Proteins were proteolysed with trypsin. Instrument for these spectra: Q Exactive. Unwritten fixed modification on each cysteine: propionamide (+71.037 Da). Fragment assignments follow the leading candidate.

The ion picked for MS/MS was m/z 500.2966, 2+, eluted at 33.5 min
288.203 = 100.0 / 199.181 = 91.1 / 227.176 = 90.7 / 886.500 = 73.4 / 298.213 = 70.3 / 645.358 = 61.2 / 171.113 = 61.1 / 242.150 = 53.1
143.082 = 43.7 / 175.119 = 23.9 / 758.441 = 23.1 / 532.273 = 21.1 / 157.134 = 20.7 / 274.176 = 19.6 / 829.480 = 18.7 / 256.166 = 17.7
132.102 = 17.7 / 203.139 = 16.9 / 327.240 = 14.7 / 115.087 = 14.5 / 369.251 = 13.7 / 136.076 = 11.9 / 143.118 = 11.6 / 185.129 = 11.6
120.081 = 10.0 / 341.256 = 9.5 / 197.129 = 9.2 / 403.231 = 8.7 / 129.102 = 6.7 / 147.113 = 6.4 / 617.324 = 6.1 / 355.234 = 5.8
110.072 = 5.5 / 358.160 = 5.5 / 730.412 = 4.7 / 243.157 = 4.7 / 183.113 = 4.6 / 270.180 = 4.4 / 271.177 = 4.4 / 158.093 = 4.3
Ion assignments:
175.12 → y1+ +R
288.20 → y2+ +I
403.23 → y3+ +D
532.27 → y4+ +E
645.36 → y5+ +I
758.44 → y6+ +I
829.48 → y7+ +A
886.50 → y8+ +G
171.11 → b2+ +IG
242.15 → b3+ +A
355.23 → b4+ +I
158.09 → y1-NH3+
271.18 → y2-NH3+
143.12 → a2+
327.24 → a4+
157.13 → internal AI-CO
185.13 → internal AI
199.18 → internal II-CO
227.18 → internal II
298.21 → internal AII
358.16 → internal IED
Match: IGAIIEDIR
P(correct): 0.99
Close rivals: n/a
PTMs: none; Chemical formula: C44H78N12O14; Theoretical neutral mass: 998.5760 Da; Intensity explained: 77%; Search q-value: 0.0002